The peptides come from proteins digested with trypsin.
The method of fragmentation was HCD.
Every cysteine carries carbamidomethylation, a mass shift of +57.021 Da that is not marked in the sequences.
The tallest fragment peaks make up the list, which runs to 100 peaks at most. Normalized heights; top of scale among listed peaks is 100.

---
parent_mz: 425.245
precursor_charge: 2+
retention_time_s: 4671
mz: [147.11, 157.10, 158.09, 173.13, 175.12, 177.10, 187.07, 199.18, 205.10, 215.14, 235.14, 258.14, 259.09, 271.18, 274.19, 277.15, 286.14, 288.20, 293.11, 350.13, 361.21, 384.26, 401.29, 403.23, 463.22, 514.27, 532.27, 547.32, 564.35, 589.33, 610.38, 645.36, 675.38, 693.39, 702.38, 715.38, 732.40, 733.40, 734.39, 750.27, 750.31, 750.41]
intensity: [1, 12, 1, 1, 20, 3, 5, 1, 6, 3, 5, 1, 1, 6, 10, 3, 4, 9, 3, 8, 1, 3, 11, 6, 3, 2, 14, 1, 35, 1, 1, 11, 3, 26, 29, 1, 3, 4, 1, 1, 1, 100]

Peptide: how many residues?
Residues: 7.

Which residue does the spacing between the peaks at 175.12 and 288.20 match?
The residue matching the gap of 113.08 is leucine or isoleucine (L/I), residue mass 113.08.

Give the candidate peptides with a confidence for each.
VGEYLLR
Match confidence: confident
Also possible: n/a

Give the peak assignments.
{"y1": 175.12, "y2": 288.20, "y3": 401.29, "y4": 564.35, "y5": 693.39, "y6": 750.41, "b2": 157.10, "b3": 286.14, "y1-NH3": 158.09, "y2-NH3": 271.18, "y3-NH3": 384.26, "y4-NH3": 547.32, "y6-H2O": 732.40, "a3": 258.14, "int. GE": 187.07, "int. YL": 277.15, "int. EY": 293.11, "int. GEY": 350.13, "int. GEYL": 463.22}
Probably mixed in: FGLEEVR (2+), giving b2 205.10, y2 274.19, y3 403.23, y4 532.27, y5 645.36, y6 702.38